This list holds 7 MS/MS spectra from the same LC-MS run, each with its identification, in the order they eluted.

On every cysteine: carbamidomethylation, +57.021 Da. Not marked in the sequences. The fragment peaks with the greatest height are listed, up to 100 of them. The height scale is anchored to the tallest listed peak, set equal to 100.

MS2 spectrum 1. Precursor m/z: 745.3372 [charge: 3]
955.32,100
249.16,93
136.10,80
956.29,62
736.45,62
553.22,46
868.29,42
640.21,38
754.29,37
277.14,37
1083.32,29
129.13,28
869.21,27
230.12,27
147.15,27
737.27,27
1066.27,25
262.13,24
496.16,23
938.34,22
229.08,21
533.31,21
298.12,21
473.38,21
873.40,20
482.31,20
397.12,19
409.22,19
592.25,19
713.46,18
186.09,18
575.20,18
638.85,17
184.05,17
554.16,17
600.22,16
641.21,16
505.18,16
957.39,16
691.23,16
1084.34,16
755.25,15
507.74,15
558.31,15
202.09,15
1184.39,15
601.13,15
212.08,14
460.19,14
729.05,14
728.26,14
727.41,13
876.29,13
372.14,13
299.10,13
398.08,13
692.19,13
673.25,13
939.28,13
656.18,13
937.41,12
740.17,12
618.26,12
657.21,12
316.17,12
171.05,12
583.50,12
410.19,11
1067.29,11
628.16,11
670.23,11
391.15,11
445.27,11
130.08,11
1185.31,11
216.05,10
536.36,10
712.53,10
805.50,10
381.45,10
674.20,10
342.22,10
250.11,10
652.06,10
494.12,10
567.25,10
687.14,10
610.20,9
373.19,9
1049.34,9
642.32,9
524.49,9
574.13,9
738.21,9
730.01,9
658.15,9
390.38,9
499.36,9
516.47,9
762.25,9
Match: YLNNSVANSSTQSNNSGSFDK [confident, 99%]
Molecular formula: C91H140N28O38
Calculated monoisotopic mass: 2232.9883 Da
Source protein: Protein claret segregational (ncd, P20480)
Residues: 680-700
Peak annotations: {"136.10": "Imm-Y", "147.15": "y1", "249.16": "a2", "262.13": "y2", "277.14": "b2", "391.15": "b3", "409.22": "y3", "496.16": "y4", "505.18": "b4", "553.22": "y5", "554.16": "y5 M+1", "575.20": "b5-17", "592.25": "b5", "640.21": "y6", "641.21": "y6 M+1", "673.25": "b6-18", "691.23": "b6", "754.29": "y7", "755.25": "y7 M+1", "762.25": "b7", "868.29": "y8", "869.21": "y8 M+1", "876.29": "b8", "938.34": "y9-17", "939.28": "y9-17 M+1", "955.32": "y9", "956.29": "y9 M+1", "1083.32": "y10", "1084.34": "y10 M+1", "1184.39": "y11", "1185.31": "y11 M+1"}

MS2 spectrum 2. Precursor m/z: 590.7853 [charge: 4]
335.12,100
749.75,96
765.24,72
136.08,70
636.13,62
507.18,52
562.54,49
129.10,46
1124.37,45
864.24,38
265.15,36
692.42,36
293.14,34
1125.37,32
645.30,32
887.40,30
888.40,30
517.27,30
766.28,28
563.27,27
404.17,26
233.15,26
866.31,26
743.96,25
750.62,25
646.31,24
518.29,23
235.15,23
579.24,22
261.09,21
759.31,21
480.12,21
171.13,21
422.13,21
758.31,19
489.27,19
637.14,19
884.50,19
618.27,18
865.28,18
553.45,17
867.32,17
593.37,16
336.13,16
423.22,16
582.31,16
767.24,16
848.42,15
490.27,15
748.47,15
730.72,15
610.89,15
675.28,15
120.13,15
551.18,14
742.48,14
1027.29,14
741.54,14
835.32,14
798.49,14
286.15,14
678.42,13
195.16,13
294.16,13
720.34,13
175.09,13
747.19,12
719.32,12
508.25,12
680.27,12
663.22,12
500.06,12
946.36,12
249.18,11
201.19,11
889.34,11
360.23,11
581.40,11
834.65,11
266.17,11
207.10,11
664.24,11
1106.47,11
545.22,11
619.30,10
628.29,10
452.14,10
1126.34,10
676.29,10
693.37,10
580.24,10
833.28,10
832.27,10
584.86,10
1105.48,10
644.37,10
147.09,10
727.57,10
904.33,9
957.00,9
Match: IGDLGHVTSVKEPYVEEGDCR [confident, 99%]
Molecular formula: C100H158N28O36S
Calculated monoisotopic mass: 2359.1114 Da
Source protein: Wee1-like protein kinase (Wee1, P54350)
Residues: 410-430
Peak annotations: {"136.08": "Imm-Y", "171.13": "b2", "175.09": "y1", "286.15": "b3", "335.12": "y2", "507.18": "y4", "508.25": "y4 M+1", "593.37": "b6", "636.13": "y5", "637.14": "y5 M+1", "692.42": "b7", "693.37": "b7 M+1", "749.75": "y20^3+", "765.24": "y6", "766.28": "y6 M+1", "798.49": "b15^2+", "864.24": "y7", "865.28": "y7 M+1", "884.50": "y15^2+", "1027.29": "y8", "1106.47": "y9-18", "1124.37": "y9", "1125.37": "y9 M+1"}

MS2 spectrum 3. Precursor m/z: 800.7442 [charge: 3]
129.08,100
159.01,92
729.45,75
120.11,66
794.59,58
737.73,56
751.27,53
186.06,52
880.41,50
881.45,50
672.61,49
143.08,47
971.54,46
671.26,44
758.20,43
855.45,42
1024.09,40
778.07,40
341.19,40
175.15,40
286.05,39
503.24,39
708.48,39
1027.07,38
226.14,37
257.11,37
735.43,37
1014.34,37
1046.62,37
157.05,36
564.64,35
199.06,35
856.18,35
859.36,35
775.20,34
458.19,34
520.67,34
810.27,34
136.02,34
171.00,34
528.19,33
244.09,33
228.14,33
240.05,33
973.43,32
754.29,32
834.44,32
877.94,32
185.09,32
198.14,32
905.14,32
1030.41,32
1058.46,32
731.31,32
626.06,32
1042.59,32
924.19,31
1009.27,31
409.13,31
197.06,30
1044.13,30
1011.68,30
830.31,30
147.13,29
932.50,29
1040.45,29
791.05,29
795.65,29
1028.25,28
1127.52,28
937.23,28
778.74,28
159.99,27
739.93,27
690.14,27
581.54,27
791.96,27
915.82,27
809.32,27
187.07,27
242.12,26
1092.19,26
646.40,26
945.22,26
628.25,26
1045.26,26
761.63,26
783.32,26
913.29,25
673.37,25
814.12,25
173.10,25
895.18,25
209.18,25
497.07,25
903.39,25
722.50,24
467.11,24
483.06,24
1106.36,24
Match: AVDMTQSIISGAVSPSGDGVPQKR [fairly confident, 90%]
Molecular formula: C100H170N30O36S
Calculated monoisotopic mass: 2399.2115 Da
Source protein: Exocyst complex component 1 (Sec3, Q9VVG4)
Residues: 545-568
Peak annotations: {"143.08": "a2", "171.00": "b2", "175.15": "y1", "286.05": "b3", "528.19": "y4", "628.25": "b6-18 or b13-18^2+", "646.40": "b6", "729.45": "b15^2+", "778.07": "y16^2+", "834.44": "y17^2+", "859.36": "b18^2+", "877.94": "y18^2+", "937.23": "b20^2+", "1040.45": "y10", "1046.62": "b10", "1058.46": "y21^2+", "1127.52": "y11"}

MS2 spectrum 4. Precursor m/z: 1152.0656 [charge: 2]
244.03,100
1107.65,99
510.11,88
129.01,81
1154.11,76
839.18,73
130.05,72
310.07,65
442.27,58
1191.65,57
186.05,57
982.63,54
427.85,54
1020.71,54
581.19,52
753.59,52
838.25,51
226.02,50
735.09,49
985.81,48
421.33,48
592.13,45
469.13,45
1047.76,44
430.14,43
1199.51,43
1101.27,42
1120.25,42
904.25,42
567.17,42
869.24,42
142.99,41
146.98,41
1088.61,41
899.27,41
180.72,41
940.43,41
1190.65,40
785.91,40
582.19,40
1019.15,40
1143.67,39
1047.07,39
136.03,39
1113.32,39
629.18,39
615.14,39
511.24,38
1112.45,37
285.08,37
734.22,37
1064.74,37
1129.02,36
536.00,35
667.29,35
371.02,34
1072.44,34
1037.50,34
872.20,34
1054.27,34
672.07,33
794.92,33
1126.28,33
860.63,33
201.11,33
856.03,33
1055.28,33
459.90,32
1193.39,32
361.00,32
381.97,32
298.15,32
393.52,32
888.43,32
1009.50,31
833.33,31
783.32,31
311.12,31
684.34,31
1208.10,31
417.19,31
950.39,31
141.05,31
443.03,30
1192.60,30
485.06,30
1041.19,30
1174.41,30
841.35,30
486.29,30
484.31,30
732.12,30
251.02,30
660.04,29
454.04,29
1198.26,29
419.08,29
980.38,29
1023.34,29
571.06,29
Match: LANKEQEFQDYVSQIAEYK [fairly confident, 90%]
Molecular formula: C103H155N25O35
Calculated monoisotopic mass: 2302.1117 Da
Source protein: Pre-mRNA-splicing regulator female-lethal(2)D (fl(2)d, Q9Y091)
Residues: 143-161
Peak annotations: {"136.03": "Imm-Y", "146.98": "y1", "310.07": "y2", "510.11": "y4", "511.24": "y4 M+1", "684.34": "b6", "838.25": "y7"}

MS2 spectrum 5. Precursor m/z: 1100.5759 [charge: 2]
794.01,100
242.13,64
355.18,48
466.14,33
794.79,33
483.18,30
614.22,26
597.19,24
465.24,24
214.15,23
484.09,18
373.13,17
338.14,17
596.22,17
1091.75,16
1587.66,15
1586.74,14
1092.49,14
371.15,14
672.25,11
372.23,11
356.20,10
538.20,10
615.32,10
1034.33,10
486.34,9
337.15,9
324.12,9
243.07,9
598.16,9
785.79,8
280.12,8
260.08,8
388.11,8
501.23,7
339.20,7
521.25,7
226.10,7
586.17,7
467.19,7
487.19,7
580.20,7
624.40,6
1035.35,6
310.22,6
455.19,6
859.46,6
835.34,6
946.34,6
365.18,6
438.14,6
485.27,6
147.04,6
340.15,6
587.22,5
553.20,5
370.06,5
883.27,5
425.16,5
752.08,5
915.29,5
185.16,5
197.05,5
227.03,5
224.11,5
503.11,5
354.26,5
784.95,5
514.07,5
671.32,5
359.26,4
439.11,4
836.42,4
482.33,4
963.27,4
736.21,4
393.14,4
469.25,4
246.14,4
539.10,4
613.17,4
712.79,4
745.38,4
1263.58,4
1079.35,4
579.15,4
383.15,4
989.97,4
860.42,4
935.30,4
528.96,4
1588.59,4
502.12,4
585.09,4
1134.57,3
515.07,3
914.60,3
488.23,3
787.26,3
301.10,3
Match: QLLQMPPETQAQYGQQLVK [confident, 99%]
Molecular formula: C97H158N26O30S
Calculated monoisotopic mass: 2199.1358 Da
Source protein: Integrator complex subunit 2 (IntS2, Q9VX31)
Residues: 734-752
Peak annotations: {"147.04": "y1", "214.15": "a2", "224.11": "b2-18", "242.13": "b2", "246.14": "y2", "337.15": "b3-18", "338.14": "b3-17", "355.18": "b3", "356.20": "b3 M+1", "359.26": "y3", "455.19": "a4", "465.24": "b4-18", "466.14": "b4-17", "467.19": "b4-17 M+1", "469.25": "y4-18", "483.18": "b4", "487.19": "y4", "586.17": "a5", "596.22": "b5-18", "597.19": "b5-17", "598.16": "b5-17 M+1", "614.22": "b5", "615.32": "y5", "672.25": "y6", "745.38": "y13^2+", "794.01": "y14^2+", "835.34": "y7", "859.46": "y15^2+", "946.34": "y8-17", "1034.33": "y9", "1035.35": "y9 M+1", "1091.75": "precursor-18^2+", "1092.49": "precursor-17^2+", "1263.58": "y11", "1586.74": "y14", "1587.66": "y14 M+1"}

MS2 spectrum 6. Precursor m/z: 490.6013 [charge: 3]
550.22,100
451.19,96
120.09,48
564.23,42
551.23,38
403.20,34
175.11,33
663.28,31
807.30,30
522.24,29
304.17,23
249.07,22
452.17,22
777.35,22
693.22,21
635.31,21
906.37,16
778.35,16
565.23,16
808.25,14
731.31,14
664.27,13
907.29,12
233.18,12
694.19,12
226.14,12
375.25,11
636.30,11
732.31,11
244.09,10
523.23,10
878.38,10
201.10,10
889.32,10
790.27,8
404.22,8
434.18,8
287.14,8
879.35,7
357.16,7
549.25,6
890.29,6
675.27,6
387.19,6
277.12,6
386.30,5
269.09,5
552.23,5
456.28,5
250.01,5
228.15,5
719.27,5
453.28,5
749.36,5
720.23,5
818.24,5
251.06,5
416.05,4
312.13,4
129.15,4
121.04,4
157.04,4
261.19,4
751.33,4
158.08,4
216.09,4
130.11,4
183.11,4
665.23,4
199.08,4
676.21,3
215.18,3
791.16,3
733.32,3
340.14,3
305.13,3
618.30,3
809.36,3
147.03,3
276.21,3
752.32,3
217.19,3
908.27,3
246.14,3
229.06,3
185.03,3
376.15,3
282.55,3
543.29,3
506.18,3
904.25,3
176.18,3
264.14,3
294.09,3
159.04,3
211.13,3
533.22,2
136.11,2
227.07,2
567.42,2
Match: RFVFINELFER [confident, 99%]
Molecular formula: C70H104N18O17
Calculated monoisotopic mass: 1468.7827 Da
Source protein: Integrator complex subunit 1 (IntS1, Q9W1C5)
Residues: 1937-1947
Peak annotations: {"120.09": "Imm-F", "157.04": "y1-18", "175.11": "y1", "226.14": "y3^2+", "287.14": "b2-17 or y2-17", "304.17": "y2 or b2", "375.25": "a3", "403.20": "b3", "434.18": "y3-17", "451.19": "y3", "452.17": "y3 M+1", "522.24": "a4", "533.22": "b4-17", "550.22": "b4", "551.23": "b4 M+1", "564.23": "y4", "565.23": "y4 M+1", "663.28": "b5", "664.27": "b5 M+1", "693.22": "y5", "694.19": "y5 M+1", "777.35": "b6", "790.27": "y6-17", "791.16": "y6-17 M+1", "807.30": "y6", "808.25": "y6 M+1", "906.37": "b7"}

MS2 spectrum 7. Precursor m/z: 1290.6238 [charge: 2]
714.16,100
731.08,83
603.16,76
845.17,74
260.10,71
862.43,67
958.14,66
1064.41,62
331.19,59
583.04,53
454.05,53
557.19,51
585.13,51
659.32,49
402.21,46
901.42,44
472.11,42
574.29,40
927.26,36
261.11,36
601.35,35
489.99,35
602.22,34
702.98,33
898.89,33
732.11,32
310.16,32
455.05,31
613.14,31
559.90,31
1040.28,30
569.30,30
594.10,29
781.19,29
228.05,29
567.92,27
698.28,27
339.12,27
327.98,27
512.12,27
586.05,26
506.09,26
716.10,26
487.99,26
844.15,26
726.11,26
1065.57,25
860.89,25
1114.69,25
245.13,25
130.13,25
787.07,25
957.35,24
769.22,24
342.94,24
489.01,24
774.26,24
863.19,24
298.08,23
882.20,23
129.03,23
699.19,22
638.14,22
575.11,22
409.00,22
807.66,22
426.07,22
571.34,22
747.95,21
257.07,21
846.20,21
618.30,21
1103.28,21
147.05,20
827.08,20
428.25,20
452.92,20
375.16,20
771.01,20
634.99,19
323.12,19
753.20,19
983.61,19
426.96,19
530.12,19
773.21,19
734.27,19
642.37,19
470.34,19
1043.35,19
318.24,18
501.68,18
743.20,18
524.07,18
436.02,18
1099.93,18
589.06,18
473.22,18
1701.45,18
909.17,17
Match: MQDNLEMIGGSLNLYQDQQAALK [confident, 99%]
Molecular formula: C109H178N30O38S2
Calculated monoisotopic mass: 2579.2360 Da
Source protein: Kinesin-like protein Klp61F (Klp61F, P46863)
Residues: 542-564
Peak annotations: {"129.03": "y1-18", "147.05": "y1", "260.10": "y2 or b2", "331.19": "y3", "375.16": "b3", "402.21": "y4", "472.11": "b4-17", "473.22": "b4-17 M+1", "585.13": "b5-17", "702.98": "y12^2+", "714.16": "b6-17", "845.17": "b7-17", "846.20": "b7-17 M+1", "862.43": "b7", "901.42": "y8", "957.35": "b8-18", "1064.41": "y9", "1065.57": "y9 M+1"}

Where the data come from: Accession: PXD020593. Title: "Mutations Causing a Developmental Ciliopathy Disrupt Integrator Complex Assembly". Species listed for the study: Drosophila melanogaster and Homo sapiens. The proteins underwent trypsin digestion. The experiment used Orbitrap Fusion as its mass spectrometer. Fragments were measured at unit resolution, so match them within 0.5 m/z.